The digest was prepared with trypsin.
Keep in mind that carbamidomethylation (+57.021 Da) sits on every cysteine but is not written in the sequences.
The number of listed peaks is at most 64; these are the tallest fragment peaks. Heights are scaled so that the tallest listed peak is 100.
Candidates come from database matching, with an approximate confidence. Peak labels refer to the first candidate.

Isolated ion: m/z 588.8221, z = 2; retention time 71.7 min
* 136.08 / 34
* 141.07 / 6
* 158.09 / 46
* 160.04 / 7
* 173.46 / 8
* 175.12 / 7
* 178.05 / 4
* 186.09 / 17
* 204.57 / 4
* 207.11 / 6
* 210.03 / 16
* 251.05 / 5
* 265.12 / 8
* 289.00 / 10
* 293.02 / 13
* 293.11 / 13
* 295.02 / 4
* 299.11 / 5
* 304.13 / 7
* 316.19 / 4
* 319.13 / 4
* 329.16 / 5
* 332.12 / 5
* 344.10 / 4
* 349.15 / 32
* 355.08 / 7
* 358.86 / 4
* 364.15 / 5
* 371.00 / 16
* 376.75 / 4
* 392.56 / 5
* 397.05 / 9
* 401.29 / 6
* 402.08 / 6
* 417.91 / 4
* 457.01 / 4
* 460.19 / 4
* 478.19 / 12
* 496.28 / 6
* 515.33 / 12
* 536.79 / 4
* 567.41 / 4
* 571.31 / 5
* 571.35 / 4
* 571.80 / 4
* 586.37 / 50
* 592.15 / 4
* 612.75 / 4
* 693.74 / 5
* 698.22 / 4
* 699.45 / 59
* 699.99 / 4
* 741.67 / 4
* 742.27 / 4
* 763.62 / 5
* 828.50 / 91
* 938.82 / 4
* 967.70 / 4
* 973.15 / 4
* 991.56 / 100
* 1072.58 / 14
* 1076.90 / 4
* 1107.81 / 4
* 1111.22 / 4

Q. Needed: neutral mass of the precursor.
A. Computed: 1175.630 Da. Method: (m/z − 1.00728) × 2.

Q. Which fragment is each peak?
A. y1 175.12 | y3 401.29 | y4 515.33 | y5 586.37 | y6 699.45 | y7 828.50 | y8 991.56 | y8++ 496.28 | b2 186.09 | b3 349.15 | b4 478.19 | b3-NH3 332.12 | b4-H2O 460.19 | a2 158.09 | internal-YE-CO 265.12 | internal-YE 293.11 | internal-AYE 364.15 | immonium Y 136.08

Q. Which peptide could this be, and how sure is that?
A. NAYEIANLIR [high]

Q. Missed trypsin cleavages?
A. There are none.